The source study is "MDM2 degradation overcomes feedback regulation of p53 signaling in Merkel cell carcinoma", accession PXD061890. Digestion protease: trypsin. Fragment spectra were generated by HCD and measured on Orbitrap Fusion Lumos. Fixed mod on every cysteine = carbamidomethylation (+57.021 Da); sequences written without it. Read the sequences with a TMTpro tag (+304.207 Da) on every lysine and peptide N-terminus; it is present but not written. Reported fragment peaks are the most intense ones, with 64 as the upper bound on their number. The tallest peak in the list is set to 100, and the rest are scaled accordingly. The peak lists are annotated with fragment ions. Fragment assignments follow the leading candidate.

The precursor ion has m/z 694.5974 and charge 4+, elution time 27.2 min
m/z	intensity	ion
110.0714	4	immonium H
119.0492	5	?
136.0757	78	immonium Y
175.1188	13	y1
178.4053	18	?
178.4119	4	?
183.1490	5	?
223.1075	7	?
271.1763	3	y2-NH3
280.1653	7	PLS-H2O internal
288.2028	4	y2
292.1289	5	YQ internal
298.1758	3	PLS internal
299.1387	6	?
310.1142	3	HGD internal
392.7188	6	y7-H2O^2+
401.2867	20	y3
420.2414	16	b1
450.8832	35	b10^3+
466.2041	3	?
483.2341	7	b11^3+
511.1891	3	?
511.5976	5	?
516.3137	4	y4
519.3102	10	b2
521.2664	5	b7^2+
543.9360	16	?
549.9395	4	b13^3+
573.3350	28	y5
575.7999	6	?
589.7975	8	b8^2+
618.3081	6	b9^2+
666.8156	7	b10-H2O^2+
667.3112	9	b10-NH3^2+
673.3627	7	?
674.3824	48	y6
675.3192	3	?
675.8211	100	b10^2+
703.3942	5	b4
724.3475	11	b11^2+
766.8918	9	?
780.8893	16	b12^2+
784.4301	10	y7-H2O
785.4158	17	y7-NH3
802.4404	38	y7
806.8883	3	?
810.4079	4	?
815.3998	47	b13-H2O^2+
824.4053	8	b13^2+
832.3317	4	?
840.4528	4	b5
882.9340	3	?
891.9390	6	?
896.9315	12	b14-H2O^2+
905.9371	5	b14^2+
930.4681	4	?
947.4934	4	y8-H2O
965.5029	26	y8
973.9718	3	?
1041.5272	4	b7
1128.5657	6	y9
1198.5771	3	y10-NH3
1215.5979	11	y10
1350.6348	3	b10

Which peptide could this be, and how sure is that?
* DVPSHSNHGDPLSYYQTGDIIR (99%)